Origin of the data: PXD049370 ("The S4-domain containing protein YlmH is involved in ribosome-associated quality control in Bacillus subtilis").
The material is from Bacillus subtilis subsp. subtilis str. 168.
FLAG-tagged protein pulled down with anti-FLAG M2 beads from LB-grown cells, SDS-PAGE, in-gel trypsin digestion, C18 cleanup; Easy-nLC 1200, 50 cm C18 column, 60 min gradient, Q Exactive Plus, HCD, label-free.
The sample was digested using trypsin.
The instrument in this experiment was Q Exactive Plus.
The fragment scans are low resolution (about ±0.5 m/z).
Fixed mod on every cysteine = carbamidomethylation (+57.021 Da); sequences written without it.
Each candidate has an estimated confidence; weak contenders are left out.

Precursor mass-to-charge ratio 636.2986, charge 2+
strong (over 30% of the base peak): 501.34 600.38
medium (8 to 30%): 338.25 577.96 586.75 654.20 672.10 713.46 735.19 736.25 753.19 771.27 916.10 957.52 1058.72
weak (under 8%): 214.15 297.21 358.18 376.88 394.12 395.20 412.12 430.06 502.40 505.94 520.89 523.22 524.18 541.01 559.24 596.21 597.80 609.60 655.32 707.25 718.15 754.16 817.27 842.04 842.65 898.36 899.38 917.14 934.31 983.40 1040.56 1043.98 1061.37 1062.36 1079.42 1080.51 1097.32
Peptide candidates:
- (ac)-GNTDELVYYR (0.60)
- something unlisted (0.40)
Measured neutral mass: 1270.583 Da
Marked peaks: y2 (338.25) | y3 (501.34) | y4 (600.38) | y5 (713.46) | y7 (957.52) | y8 (1058.72) | y9++ (586.75) | b2 (214.15) | b5 (559.24) | b7 (771.27) | y8-H2O++ (520.89) | y9-H2O++ (577.96) | b3-H2O (297.21) | b6-H2O (654.20) | b9-H2O (1079.42) | y3 isotope (502.40)